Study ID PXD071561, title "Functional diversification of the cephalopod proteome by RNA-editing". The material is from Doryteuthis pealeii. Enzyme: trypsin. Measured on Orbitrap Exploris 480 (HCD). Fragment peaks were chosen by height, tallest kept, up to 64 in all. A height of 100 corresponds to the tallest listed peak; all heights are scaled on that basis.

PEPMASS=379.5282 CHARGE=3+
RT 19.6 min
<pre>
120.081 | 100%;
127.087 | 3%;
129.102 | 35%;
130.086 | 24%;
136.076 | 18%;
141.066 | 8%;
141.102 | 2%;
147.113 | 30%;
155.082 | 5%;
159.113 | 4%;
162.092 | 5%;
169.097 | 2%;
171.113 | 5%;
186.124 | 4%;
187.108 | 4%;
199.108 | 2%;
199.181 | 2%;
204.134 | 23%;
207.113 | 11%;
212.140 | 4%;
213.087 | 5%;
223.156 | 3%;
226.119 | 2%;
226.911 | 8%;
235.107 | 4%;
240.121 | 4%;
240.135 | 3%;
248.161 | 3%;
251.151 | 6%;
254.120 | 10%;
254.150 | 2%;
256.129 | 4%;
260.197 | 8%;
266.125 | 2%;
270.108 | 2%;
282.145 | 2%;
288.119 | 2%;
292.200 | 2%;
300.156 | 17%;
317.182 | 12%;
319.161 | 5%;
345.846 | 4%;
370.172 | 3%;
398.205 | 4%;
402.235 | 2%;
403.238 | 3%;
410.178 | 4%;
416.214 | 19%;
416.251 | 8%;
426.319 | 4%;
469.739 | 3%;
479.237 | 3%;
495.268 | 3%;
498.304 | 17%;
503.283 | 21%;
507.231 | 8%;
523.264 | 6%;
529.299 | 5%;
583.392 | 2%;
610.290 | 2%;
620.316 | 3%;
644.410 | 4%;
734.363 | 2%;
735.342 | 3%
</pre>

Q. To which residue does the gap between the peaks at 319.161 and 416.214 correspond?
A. The gap is 97.053, which matches proline (P), residue mass 97.053.

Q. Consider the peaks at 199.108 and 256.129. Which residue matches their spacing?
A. The two peaks differ by 57.021; this matches glycine (G), residue mass 57.021.

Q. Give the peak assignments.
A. 129.102 [y1-H2O] | 130.086 [y1-NH3] | 147.113 [y1] | 171.113 [a2] | 186.124 [y2-H2O] | 187.108 [y2-NH3] | 199.108 [b2] | 204.134 [y2] | 256.129 [b3] | 266.125 [internal GAH] | 270.108 [internal PN[Deamidated]G] | 319.161 [y3] | 345.846 [y11^3] | 370.172 [internal PGSGA] | 398.205 [y4-H2O] | 416.214 [y4] | 469.739 [y10^2] | 507.231 [internal PGSGAH] | 529.299 [y5]

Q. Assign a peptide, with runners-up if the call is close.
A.
  TPGSGAHLPN[Deamidated]GK	0.99